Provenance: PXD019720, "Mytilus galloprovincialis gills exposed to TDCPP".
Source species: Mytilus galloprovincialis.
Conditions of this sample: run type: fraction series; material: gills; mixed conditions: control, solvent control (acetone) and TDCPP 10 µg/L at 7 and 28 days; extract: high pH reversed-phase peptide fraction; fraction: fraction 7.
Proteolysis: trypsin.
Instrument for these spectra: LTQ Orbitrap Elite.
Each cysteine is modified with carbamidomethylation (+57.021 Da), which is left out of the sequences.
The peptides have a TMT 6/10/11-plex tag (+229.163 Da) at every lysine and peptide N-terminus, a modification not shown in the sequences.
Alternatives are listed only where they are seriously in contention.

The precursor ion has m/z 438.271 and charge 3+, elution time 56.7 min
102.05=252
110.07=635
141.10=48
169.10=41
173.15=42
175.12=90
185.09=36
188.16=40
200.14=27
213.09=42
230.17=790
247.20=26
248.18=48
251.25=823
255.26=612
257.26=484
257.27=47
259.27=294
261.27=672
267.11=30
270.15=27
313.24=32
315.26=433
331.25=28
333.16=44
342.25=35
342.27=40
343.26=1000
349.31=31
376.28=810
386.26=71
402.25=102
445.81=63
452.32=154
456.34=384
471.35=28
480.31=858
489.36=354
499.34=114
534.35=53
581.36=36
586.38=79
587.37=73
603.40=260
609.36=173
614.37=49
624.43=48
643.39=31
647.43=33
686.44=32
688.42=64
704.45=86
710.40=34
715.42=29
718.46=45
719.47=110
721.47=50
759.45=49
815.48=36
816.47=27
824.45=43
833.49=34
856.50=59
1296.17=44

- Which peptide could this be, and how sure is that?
  IHETNLK, confident, 98%

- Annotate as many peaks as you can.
  102.05: imm. E | 110.07: imm. H | 230.17: whole tag | 267.11: int HE | 315.26: a1 | 343.26: b1 | 376.28: y1 | 452.32: a2 | 471.35: y2-H2O | 480.31: b2 | 489.36: y2 | 581.36: a3 | 586.38: y3-NH3 | 603.40: y3 | 609.36: b3 | 686.44: y4-H2O | 704.45: y4 | 710.40: b4 | 815.48: y5-H2O | 816.47: y5-NH3 | 824.45: b5 | 833.49: y5

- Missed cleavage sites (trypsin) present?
  No missed cleavages.